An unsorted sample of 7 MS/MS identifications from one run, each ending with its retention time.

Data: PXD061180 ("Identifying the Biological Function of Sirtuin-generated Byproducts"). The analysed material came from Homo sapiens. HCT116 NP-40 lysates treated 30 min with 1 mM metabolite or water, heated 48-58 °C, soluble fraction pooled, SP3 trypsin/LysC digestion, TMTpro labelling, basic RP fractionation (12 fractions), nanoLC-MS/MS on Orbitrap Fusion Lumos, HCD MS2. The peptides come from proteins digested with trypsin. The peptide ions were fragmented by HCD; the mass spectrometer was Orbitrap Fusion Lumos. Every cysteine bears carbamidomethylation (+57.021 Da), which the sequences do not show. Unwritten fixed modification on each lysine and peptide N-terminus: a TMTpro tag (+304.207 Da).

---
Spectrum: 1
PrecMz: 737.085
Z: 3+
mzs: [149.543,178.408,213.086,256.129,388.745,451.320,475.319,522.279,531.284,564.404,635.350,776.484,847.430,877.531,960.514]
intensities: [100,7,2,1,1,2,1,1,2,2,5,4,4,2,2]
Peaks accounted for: y(1) at 451.32, y(2) at 564.40, y(4) at 776.48, y(4)++ at 388.75, y(5) at 877.53, b(2) at 475.32, b(3) at 635.35, b(5) at 847.43, b(6) at 960.51
First choice: AVCPDITATVTPDLK
Certainty: 0.99
RT: 64.3 min

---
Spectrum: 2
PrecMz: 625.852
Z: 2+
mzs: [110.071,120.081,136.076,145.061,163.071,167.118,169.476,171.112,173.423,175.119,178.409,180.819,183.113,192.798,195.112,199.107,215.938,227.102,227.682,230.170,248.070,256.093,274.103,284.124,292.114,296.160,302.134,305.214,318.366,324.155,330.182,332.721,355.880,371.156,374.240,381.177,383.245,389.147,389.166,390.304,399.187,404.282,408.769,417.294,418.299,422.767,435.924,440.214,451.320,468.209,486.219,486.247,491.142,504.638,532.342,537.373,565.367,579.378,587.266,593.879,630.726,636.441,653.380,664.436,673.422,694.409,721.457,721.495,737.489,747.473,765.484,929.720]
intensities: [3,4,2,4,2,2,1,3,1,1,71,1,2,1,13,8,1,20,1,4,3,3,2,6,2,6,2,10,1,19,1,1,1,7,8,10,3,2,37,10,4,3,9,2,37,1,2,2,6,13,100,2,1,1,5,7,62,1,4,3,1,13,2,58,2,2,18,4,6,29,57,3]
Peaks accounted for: y(2) at 163.07, y(3) at 292.11, y(4) at 389.17, y(5) at 486.22, y(6) at 587.27, b(1) at 418.30, b(2) at 565.37, b(3) at 664.44, b(4) at 765.48, y(2)-H2O at 145.06, y(3)-H2O at 274.10, y(4)-H2O at 371.16, y(5)-H2O at 468.21, b(4)-H2O at 747.47, a(1) at 390.30, a(2) at 537.37, a(3) at 636.44, a(4) at 737.49, internal PP-CO at 167.12, internal TP-CO at 171.11, internal PP at 195.11, internal TP at 199.11, internal PE at 227.10, internal PEG at 284.12, internal TPP at 296.16, internal PPE at 324.16, internal PPEG at 381.18, F immonium at 120.08, whole tag at 305.21
First choice: LFVTPPEGS
Certainty: 0.99
RT: 59.0 min

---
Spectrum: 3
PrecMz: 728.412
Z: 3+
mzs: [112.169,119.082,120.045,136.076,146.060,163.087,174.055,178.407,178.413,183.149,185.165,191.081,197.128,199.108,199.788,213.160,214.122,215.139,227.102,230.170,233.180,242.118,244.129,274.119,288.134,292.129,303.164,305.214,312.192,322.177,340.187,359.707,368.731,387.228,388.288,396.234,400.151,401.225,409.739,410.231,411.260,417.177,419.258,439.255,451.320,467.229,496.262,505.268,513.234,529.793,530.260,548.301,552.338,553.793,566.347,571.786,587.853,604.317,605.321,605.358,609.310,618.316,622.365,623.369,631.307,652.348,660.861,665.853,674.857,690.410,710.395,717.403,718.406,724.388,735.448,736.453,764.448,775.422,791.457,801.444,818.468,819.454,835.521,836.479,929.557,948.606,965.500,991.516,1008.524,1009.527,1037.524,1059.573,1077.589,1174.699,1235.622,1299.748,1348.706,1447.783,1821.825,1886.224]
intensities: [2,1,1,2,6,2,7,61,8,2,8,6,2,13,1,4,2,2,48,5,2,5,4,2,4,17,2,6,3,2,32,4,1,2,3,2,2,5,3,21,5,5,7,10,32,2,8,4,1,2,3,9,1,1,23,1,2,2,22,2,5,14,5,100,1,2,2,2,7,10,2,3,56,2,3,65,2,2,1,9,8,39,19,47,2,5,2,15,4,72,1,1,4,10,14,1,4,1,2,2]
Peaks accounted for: y(1) at 451.32, y(2) at 566.35, y(3) at 623.37, y(3)++ at 312.19, y(4) at 736.45, y(4)++ at 368.73, y(5) at 835.52, y(6) at 948.61, y(8) at 1174.70, y(8)++ at 587.85, y(12)++ at 818.47, b(1) at 419.26, b(2) at 548.30, b(3) at 605.32, b(4) at 718.41, b(5) at 819.45, b(6) at 1009.53, b(8) at 1235.62, b(9) at 1348.71, b(10) at 1447.78, y(3)-H2O at 605.36, b(5)-H2O at 801.44, b(6)-H2O at 991.52, a(4) at 690.41, a(5) at 791.46, internal LV-CO at 185.17, internal LT-H2O at 197.13, internal PE-CO at 199.11, internal LV at 213.16, internal LT at 215.14, internal PE at 227.10, internal TW[+3.9949]-H2O at 274.12, internal W[+3.9949]P at 288.13, internal TW[+3.9949] at 292.13, internal PEL-H2O at 322.18, internal PEL at 340.19, internal W[+3.9949]PE at 417.18, internal PELV at 439.26, internal W[+3.9949]PEL at 530.26, internal PELVI at 552.34, whole tag at 305.21
First choice: NEGLTW[+3.9949]PELVIGDK
Certainty: 0.90
RT: 82.3 min

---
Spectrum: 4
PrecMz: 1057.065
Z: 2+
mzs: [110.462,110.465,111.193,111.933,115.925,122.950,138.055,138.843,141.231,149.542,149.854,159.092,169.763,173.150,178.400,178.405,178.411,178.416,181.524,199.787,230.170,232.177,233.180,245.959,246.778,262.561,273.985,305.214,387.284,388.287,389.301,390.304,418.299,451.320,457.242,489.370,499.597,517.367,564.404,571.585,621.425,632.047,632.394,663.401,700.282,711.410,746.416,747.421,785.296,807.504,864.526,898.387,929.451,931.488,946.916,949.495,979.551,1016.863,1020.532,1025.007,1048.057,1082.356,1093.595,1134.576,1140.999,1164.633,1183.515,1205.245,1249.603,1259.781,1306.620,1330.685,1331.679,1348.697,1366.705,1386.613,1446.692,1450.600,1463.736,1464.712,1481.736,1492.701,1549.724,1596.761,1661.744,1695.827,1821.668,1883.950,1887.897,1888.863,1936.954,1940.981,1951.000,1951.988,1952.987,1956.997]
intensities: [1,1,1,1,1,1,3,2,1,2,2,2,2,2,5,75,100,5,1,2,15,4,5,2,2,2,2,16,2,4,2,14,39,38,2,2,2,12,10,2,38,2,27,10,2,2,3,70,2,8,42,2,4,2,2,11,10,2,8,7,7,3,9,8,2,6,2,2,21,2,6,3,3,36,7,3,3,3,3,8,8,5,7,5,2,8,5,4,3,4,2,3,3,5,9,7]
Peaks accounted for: y(1) at 451.32, y(2) at 564.40, y(3) at 621.43, y(4) at 807.50, y(5) at 864.53, y(6) at 979.55, y(7) at 1093.60, y(8) at 1164.63, y(9) at 1366.71, y(10) at 1481.74, y(11) at 1596.76, y(12) at 1695.83, b(1) at 418.30, b(2) at 517.37, b(3) at 632.39, b(4) at 747.42, b(5) at 949.50, b(6) at 1020.53, b(7) at 1134.58, b(8) at 1249.60, b(9) at 1306.62, b(10) at 1492.70, b(11) at 1549.72, y(9)-H2O at 1348.70, y(10)-H2O at 1463.74, y(10)-NH3 at 1464.71, b(5)-H2O at 931.49, a(1) at 390.30, a(2) at 489.37, precursor-H2O++ at 1048.06, W immonium at 159.09, whole tag at 305.21
First choice: IVDDW[+15.9949]ANDGWGLK
Certainty: 0.90
RT: 71.4 min

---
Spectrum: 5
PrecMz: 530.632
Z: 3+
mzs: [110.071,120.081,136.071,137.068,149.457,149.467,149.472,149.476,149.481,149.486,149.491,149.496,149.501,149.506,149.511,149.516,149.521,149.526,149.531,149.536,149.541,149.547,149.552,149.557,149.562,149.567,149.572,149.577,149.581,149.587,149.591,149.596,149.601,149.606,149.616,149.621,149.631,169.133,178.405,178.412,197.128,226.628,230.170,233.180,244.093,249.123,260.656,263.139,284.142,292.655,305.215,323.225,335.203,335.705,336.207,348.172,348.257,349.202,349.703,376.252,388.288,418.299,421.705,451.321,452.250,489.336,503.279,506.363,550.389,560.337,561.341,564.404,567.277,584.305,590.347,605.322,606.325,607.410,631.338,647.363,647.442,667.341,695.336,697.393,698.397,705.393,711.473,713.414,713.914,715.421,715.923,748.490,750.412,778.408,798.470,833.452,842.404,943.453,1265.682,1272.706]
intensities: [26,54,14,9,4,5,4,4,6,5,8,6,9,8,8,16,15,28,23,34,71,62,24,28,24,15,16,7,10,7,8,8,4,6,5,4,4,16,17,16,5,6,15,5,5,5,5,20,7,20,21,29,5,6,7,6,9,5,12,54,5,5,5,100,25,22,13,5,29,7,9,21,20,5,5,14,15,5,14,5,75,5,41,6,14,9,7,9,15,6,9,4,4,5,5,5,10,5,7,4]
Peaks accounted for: y(1) at 451.32, y(2) at 550.39, y(3) at 647.44, y(4) at 748.49, b(1) at 452.25, b(2) at 567.28, b(3) at 695.34, b(4) at 842.40, b(5) at 943.45, b(2)-CH4SO at 503.28, b(3)-CH4SO at 631.34, b(4)-CH4SO at 778.41, a(3) at 667.34, F immonium at 120.08, whole tag at 305.22
First choice: M[+15.9949]DQFTPVK
Certainty: 0.99
RT: 23.9 min

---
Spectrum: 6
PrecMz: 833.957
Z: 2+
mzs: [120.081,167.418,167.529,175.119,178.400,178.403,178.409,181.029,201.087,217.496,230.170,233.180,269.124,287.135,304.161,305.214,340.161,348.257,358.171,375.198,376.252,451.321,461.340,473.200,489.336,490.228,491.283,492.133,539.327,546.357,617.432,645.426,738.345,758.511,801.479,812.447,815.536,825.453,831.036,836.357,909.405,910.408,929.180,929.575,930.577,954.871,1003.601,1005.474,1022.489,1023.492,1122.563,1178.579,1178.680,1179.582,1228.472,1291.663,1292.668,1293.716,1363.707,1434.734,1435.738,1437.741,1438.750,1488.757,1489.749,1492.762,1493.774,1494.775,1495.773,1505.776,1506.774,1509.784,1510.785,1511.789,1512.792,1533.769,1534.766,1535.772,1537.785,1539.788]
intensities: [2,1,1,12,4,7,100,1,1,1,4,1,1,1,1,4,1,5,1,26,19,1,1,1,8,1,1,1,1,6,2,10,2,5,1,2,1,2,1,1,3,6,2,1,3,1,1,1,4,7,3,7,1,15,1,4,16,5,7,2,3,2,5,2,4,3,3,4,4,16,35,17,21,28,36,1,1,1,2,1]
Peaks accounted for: y(1) at 175.12, y(2) at 304.16, y(3) at 375.20, y(4) at 490.23, y(6) at 738.35, y(8) at 909.41, y(9) at 1022.49, y(11) at 1178.58, y(12) at 1291.66, b(1) at 376.25, b(2) at 489.34, b(3) at 546.36, b(4) at 645.43, b(5) at 758.51, b(6) at 815.54, b(7) at 929.58, y(2)-NH3 at 287.14, y(3)-NH3 at 358.17, y(4)-NH3 at 473.20, a(1) at 348.26, a(2) at 461.34, a(4) at 617.43, precursor-NH3++ at 825.45, F immonium at 120.08, whole tag at 305.21
First choice: AIGVIGNFTDAER
Certainty: 0.99
RT: 57.1 min

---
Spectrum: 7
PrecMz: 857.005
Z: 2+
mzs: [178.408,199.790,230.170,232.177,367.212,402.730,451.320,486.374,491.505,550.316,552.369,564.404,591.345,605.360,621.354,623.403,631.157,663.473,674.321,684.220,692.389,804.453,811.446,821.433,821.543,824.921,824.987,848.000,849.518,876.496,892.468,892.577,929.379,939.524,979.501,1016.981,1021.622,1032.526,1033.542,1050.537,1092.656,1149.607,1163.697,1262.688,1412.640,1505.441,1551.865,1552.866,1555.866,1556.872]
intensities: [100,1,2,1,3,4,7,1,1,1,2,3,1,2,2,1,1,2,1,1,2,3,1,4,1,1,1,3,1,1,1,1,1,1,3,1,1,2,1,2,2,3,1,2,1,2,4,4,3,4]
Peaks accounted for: y(1) at 451.32, y(2) at 564.40, y(3) at 663.47, y(5) at 821.54, y(6) at 892.58, y(7) at 1021.62, y(8) at 1092.66, y(9) at 1163.70, b(3) at 550.32, b(4) at 621.35, b(5) at 692.39, b(6) at 821.43, b(7) at 892.47, b(8) at 979.50, b(9) at 1050.54, b(10) at 1149.61, b(11) at 1262.69, b(9)-H2O at 1032.53, precursor-H2O++ at 848.00
First choice: SSAAAEASAVLK
Certainty: 0.99
RT: 35.2 min